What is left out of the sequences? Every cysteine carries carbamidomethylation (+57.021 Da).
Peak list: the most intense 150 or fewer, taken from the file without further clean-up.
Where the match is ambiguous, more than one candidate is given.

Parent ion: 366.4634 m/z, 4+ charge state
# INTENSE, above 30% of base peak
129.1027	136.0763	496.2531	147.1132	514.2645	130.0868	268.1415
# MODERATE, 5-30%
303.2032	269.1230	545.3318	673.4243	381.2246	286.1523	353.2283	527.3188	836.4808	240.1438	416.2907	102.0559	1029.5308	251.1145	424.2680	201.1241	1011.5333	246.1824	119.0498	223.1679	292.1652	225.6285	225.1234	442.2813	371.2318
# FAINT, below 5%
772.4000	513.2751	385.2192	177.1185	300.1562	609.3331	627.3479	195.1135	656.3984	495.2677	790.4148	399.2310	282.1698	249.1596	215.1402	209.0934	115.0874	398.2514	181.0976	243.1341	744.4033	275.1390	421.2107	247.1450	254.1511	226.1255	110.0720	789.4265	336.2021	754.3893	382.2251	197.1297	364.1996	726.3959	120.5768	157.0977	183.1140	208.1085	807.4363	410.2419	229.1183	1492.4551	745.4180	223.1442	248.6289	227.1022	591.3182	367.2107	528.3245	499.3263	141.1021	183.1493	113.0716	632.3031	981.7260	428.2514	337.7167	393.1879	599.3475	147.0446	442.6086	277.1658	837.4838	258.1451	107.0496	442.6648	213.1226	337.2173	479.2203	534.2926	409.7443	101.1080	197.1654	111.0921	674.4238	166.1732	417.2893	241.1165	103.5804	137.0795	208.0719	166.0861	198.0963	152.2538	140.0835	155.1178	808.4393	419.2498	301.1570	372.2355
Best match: ERLDIYKELGVK
Certainty: 99%
Formula: C66H111N17O20; Calculated monoisotopic mass: 1461.8191 Da; Error: +3.7 ppm; Bonds covered: 9 of 11; Protein match: D-lactate dehydrogenase (HMPREF9195_01426, A0AA87NM46); Residues: 60-71; Neutral mass: 1461.824 Da; Residues whose order the peaks leave open: E1-R2, L3-D4
Identified fragments: y1-H2O = 129.1027 | Imm-Y = 136.0763 | b4-H2O = 496.2531 | y1 = 147.1132 | b4 = 514.2645 | y1-NH3 = 130.0868 | b2-H2O = 268.1415 | y3 = 303.2032 | b2-NH3 = 269.1230 | y5 = 545.3318 | y6 = 673.4243 | b3-H2O = 381.2246 | b2 = 286.1523 | y5-H2O = 527.3188 | y4 = 416.2907 | a1 = 102.0559 | b8-H2O = 1029.5308 | int(LD-CO) = 201.1241 | y2 = 246.1824 | int(YK) = 292.1652 | int(EL-H2O) = 225.1234 | int(KEL) = 371.2318 | b6-H2O = 772.4000 | int(RLD) = 385.2192 | int(ELG) = 300.1562 | b10 2+ = 609.3331 | b5 = 627.3479 | y6-NH3 = 656.3984 | b6 = 790.4148 | int(EL-CO) = 215.1402 | int(EL) = 243.1341 | int(YKE) = 421.2107 | int(EL-H2O) M+1 = 226.1255 | b3-H2O M+1 = 382.2251 | int(GV) = 157.0977 | int(LD) = 229.1183 | b4-H2O 2+ = 248.6289 | y5-H2O M+1 = 528.3245 | int(KELG) = 428.2514 | int(KE) = 258.1451 | y6 2+ = 337.2173 | int(IYKE) = 534.2926 | y7-H2O 2+ = 409.7443 | Imm-K = 101.1080 | y6 M+1 = 674.4238 | Imm-Y M+1 = 137.0795 | int(ELG) M+1 = 301.1570 | int(KEL) M+1 = 372.2355

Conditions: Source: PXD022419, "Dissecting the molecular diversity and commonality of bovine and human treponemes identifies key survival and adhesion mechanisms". Recorded for this sample: organism: Treponema sp. T19; material: cell pellet. The digestion used trypsin. The mass spectrometer was Q Exactive.